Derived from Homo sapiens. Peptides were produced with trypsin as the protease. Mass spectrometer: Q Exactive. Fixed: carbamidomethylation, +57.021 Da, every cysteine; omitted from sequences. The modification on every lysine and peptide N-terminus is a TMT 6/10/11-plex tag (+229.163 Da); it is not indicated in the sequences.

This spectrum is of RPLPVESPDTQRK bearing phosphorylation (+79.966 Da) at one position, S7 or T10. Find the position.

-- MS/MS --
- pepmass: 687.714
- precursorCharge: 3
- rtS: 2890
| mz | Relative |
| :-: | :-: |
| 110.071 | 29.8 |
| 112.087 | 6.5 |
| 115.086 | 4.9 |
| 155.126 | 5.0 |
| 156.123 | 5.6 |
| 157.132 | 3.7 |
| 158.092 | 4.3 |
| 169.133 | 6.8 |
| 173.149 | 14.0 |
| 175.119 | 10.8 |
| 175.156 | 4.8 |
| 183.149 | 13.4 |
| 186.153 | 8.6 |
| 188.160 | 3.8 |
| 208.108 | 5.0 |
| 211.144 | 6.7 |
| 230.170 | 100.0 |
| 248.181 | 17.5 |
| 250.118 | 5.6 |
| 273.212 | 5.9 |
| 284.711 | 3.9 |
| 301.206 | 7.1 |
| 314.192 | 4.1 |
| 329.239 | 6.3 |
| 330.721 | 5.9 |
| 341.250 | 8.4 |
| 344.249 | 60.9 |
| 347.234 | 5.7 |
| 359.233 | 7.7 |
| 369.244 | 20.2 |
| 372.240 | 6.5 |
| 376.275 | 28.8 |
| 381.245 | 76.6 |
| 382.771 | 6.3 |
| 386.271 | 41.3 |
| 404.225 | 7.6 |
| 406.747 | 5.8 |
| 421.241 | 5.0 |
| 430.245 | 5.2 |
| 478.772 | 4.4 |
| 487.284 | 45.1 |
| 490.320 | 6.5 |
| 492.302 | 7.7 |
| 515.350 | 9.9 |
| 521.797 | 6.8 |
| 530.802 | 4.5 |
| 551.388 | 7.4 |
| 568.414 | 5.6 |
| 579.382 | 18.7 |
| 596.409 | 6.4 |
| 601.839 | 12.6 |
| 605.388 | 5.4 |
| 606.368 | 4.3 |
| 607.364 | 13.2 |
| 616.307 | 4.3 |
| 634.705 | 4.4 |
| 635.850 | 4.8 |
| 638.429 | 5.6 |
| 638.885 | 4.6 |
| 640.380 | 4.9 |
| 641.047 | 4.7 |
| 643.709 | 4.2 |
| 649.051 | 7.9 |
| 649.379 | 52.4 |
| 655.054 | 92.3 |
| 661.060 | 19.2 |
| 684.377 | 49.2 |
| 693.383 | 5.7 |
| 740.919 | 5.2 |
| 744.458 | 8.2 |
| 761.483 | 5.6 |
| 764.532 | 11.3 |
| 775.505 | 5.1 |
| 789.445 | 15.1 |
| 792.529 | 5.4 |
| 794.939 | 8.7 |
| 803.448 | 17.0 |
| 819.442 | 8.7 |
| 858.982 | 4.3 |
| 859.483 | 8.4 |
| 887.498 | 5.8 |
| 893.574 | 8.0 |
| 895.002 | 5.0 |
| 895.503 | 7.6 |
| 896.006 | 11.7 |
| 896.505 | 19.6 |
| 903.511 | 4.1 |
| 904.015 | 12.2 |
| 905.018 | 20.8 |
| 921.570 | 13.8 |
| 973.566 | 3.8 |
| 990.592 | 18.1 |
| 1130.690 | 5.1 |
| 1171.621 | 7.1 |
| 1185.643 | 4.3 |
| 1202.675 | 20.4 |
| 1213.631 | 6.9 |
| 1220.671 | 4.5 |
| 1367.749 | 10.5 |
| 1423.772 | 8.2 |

The assignment to S7 agrees with y4++ at 381.245, y6++ at 487.284 and y4 at 761.483, while the assignment to T10 does not. The site is S7, that is, RPLPVES(ph)PDTQRK.

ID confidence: secure, 99%
Fragment annotation: 112.087 -> immonium R-NH3, 183.149 -> internal PL-CO, 211.144 -> internal PL, 230.170 -> intact tag, 330.721 -> y3++, 347.234 -> b4++, 372.240 -> y4-H2O++, 376.275 -> y1, 381.245 -> y4++, 386.271 -> b1, 430.245 -> y5-NH3++, 478.772 -> y6-NH3++, 487.284 -> y6++, 515.350 -> y2-NH3, 521.797 -> y7-H3PO4++, 568.414 -> a3, 579.382 -> b3-NH3, 596.409 -> b3, 601.839 -> b9-H3PO4++, 635.850 -> y9-H3PO4++, 655.054 -> prec-H3PO4+++, 684.377 -> y10-H3PO4++, 740.919 -> y11-H3PO4++, 744.458 -> y4-NH3, 761.483 -> y4, 764.532 -> a5, 775.505 -> b5-NH3, 789.445 -> y12-H3PO4++, 792.529 -> b5, 859.483 -> y5-NH3, 893.574 -> a6, 921.570 -> b6, 973.566 -> y6, 990.592 -> b7-H3PO4, 1171.621 -> y8-H3PO4, 1202.675 -> b9-H3PO4, 1367.749 -> y10-H3PO4